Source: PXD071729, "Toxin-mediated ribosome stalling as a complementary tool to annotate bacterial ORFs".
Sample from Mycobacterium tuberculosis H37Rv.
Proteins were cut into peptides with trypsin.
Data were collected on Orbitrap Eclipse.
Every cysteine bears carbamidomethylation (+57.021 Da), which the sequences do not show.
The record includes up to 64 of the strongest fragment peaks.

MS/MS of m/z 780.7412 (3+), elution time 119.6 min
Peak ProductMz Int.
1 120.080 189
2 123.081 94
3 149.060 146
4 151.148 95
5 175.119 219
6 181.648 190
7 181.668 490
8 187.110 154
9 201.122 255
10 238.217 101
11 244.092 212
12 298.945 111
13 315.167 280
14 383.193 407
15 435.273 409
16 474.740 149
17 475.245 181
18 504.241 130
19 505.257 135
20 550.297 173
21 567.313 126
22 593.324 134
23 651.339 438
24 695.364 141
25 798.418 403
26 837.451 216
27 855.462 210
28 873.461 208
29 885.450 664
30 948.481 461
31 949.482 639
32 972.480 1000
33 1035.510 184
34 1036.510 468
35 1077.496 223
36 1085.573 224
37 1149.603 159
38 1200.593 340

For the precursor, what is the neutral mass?
Evaluating 3 × (m/z − 1.00728) gives 2339.202 Da.

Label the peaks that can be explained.
175.119: y1+ +R
435.273: y3+ +FL
550.297: y4+ +D
651.339: y5+ +T
798.418: y6+ +F
885.450: y7+ +S
972.480: y8+ +S
1085.573: y9+ +L
1200.593: y10+ +D
201.122: b2+ +LS
873.461: b9+
948.481: y18-NH3++
855.462: b9-H2O+
315.167: internal SIN
383.193: internal PAVD
120.080: imm(F)

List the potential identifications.
LSINSLSGTPAVDLSSFTDFLR - 99%

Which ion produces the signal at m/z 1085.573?
What appears at m/z 1085.573 is y9+, namely the last 9 residues (LSSFTDFLR), charge 1+.

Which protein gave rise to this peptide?
Proteasome subunit beta (prcB, P9WHT9), residues 9 to 30.

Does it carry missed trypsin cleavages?
Missed sites: 0.

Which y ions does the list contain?
y1, y3, y4, y5, y6, y7, y8, y9 and y10.